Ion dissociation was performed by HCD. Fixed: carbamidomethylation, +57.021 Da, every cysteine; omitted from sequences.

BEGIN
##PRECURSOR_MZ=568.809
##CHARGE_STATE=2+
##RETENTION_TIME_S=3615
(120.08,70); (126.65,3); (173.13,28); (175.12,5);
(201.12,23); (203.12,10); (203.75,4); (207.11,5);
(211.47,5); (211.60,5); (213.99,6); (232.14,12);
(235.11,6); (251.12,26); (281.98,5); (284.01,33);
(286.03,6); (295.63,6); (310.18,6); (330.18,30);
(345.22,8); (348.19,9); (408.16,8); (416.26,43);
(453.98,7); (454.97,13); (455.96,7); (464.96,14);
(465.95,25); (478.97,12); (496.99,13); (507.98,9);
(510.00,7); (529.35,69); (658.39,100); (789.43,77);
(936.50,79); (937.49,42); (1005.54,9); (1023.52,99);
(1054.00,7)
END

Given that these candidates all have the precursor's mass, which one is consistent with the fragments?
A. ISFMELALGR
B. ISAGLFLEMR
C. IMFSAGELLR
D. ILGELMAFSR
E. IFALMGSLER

ISFMELALGR (A).

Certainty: almost certain
What each peak is:
175.12	y1
232.14	y2
345.22	y3
416.26	y4
529.35	y5
658.39	y6
789.43	y7
936.50	y8
1023.52	y9
201.12	b2
348.19	b3
330.18	b3-H2O
173.13	a2
207.11	int(SF-CO)
235.11	int(SF)
408.16	int(FME)
120.08	Imm-F